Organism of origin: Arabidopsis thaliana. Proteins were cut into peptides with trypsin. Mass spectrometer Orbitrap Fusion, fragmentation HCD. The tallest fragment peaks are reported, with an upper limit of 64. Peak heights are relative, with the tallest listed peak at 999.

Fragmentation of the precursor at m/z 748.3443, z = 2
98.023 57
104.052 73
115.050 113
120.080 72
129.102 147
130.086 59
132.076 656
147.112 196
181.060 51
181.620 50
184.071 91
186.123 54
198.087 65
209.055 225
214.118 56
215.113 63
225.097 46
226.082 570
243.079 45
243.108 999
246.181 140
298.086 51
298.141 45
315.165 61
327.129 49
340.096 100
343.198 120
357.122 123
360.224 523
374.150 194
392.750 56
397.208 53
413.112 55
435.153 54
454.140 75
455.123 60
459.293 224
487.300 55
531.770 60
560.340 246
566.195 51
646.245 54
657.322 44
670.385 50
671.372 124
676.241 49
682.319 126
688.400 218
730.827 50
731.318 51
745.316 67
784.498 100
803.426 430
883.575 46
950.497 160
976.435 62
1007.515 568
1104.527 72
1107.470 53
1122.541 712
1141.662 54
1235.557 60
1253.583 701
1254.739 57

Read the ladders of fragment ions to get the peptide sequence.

Precursor record: m/z 748.3443 | charge 2+ | neutral mass 1494.674 Da.

For the y series, read from the C-terminus and start from water plus a proton (19.018):
y1 147.112: +128.094 = K
y2 246.181: +99.069 = V
y3 360.224: +114.043 = N
y4 459.293: +99.069 = V
y5 560.340: +101.047 = T
y6 688.400: +128.060 = Q
y7 803.426: +115.026 = D
y8 950.497: +147.071 = F
y9 1007.515: +57.018 = G
y10 1122.541: +115.026 = D
y11 1253.583: +131.042 = M
Difference between MH+ and the last y ion: 242.10 = possibly N + Q

From a start of one proton (1.007), the b ions read from the N-terminal end:
b2 243.108: +242.101 = possibly N + Q
b3 374.150: +131.042 = M

Sequence with mass gaps: [gap 242.101]MDGFDQTVNVK.

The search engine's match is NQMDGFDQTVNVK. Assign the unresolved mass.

242.101 = NQ (calculated 242.102)
Whole peptide: calculated 1494.677 Da, measured 1494.674.

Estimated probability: 99%
Peak assignments: 243.108 (b2) | 1122.541 (y10) | 1253.583 (y11) | 226.082 (b2-NH3) | 1007.515 (y9) | 360.224 (y3) | 803.426 (y7) | 560.340 (y5) | 459.293 (y4) | 688.400 (y6) | 147.112 (y1) | 374.150 (b3) | 950.497 (y8) | 129.102 (y1-H2O) | 246.181 (y2) | 682.319 (y12-H2O^2+) | 671.372 (y6-NH3) | 357.122 (b3-NH3) | 343.198 (y3-NH3) | 104.052 (imm. M) | 120.080 (imm. F) | 1104.527 (y10-H2O) | 215.113 (a2) | 315.165 (TVN internal) | 130.086 (y1-NH3) | 214.118 (VN internal) | 435.153 (DGFD internal) | 186.123 (VN-CO internal) | 670.385 (y6-H2O) | 676.241 (b6-NH3) | 225.097 (b2-H2O)